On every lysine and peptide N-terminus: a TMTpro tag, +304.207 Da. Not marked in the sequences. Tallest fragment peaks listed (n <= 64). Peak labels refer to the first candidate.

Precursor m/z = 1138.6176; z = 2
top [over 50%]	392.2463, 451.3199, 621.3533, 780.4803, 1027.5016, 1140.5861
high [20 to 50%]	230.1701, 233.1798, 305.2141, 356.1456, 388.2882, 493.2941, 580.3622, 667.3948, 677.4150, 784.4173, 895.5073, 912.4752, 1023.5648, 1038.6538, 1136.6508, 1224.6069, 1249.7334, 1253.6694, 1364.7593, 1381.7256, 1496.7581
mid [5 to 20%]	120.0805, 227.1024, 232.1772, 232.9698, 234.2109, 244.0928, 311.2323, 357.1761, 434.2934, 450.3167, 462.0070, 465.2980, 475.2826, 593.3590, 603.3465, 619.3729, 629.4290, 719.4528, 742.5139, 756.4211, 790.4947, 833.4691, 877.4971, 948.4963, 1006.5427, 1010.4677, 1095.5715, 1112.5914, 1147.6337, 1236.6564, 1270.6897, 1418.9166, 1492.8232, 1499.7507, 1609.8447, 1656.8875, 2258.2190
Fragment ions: 451.3199 y(1); 580.3622 y(2); 667.3948 y(3); 780.4803 y(4); 895.5073 y(5); 1023.5648 y(6); 1136.6508 y(7); 1249.7334 y(8); 1364.7593 y(9); 1492.8232 y(10); 392.2463 b(1); 493.2941 b(2); 621.3533 b(3); 784.4173 b(4); 912.4752 b(5); 1027.5016 b(6); 1140.5861 b(7); 1253.6694 b(8); 1381.7256 b(9); 1496.7581 b(10); 1609.8447 b(11); 434.2934 y(1)-NH3; 877.4971 y(5)-H2O; 1006.5427 y(6)-NH3; 475.2826 b(2)-H2O; 603.3465 b(3)-H2O; 1010.4677 b(6)-NH3; 465.2980 a(2); 593.3590 a(3); 756.4211 a(4); 1112.5914 a(7); 244.0928 internal-QD; 357.1761 internal-QDL; 305.2141 intact tag
Rank 1: STQYQDLLQDLSEK
Confidence: 99%
PTMs: only the fixed ones
Molecular formula: C87[13C]14H164N20[15N]4O34
Precursor mass error: +0.6 ppm
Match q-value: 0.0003
Species: Mus musculus
Precursor neutral mass: 2275.221 Da

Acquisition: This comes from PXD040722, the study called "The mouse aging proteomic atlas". The specimen is from Mus musculus. The sample: strain: C57BL/6J; genotype: wild type; mixed in run: ages 6, 15, 24 and 30 months. Enzyme: trypsin. These spectra were measured on Orbitrap Fusion Lumos.